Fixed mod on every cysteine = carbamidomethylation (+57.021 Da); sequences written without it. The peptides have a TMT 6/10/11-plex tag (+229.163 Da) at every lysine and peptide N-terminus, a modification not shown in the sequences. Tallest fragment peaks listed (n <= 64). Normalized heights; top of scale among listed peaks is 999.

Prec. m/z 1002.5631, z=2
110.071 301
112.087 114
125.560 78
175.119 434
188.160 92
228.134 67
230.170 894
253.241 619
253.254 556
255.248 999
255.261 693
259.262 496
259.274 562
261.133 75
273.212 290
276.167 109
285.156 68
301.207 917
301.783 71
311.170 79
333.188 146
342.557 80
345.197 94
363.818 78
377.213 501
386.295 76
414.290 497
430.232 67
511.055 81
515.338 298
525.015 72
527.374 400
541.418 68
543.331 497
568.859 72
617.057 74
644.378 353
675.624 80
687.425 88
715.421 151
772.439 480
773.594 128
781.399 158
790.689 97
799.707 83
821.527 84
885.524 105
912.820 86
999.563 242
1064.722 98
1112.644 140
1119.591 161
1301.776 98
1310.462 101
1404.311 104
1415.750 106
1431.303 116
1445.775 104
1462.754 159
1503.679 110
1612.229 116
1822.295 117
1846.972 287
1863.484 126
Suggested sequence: ALETAGLNIVSITDTTR (99%)
Mods: only the fixed ones; Precursor mass error: +0.7 ppm; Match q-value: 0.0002; Organism: Mytilus galloprovincialis; Precursor neutral mass: 2003.112 Da; Order not shown by the fragments: V10-D14
What each peak is:
b1 301.207
tag ion 230.170
y3 377.213
b3 543.331
b2 414.290
b6 772.439
y1 175.119
b4 644.378
a3 515.338
a1 273.212
b8 999.563
y10 1119.591
b5 715.421
b9 1112.644
imm. R-NH3 112.087
y2 276.167
b7 885.524
a5 687.425
a2 386.295
int. GLN 285.156

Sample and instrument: Sample origin: Mytilus galloprovincialis. The study tests how two cryoprotectants, dimethyl sulfoxide and ethylene glycol, affect Mediterranean mussel oocytes, either alone with flash freezing or followed by monitored slow freezing, against seawater controls. Oocytes from four females were split into five treatments. The 20 samples were TMT-labelled and pooled, so each run holds a mix of conditions. Sample details: material: oocytes; multiplexed conditions: seawater control, DMSO 1.5 M, ethylene glycol 1.5 M, each cryoprotectant with flash freezing or monitored slow freezing; fraction: 5. Digestion: trypsin. For these measurements the instrument was LTQ Orbitrap Elite.